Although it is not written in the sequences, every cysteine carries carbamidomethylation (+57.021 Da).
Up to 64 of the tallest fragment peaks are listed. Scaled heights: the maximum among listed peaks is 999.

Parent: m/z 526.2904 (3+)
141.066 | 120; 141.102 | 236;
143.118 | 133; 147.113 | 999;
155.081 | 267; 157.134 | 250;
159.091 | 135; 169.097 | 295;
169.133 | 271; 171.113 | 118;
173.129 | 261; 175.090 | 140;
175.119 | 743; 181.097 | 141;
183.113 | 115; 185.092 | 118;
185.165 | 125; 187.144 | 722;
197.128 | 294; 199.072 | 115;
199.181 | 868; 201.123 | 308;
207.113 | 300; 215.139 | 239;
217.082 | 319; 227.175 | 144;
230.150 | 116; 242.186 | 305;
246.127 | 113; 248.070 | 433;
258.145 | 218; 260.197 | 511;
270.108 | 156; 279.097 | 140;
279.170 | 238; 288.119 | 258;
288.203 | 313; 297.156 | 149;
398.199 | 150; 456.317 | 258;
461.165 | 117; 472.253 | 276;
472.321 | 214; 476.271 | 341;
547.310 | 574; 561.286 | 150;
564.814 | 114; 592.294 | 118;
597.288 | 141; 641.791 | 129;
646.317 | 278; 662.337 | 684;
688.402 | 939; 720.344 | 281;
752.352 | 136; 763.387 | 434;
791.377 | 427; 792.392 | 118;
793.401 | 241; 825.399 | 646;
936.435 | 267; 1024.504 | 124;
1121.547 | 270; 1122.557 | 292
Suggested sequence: LLKTPAQYDASELK, probability 99%
Elemental formula: C71H117N17O23
Monoisotopic mass: 1575.8508 Da
Error: -0.9 ppm
Explained intensity: 39%
Residues whose order the peaks leave open: K3-T4, A6-Q7, S11-E12
Peak labels: y1 147.113 | y2 260.197 | y4 476.271 | y5 547.310 | y6 662.337 | y7 825.399 | y9 1024.504 | y10 1121.547 | b2 227.175 | b4 456.317 | y2-H2O 242.186 | y8-NH3 936.435 | b3-H2O 2+ 169.133 | a2 199.181 | int. ASE-H2O 270.108 | int. ASE 288.119 | int. PAQ 297.156 | y10 isotope 1122.557

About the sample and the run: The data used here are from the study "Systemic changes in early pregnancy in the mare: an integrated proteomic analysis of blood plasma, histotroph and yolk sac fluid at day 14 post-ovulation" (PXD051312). The sample comes from Equus caballus. The proteins had been digested by trypsin. Peptides were fragmented with HCD.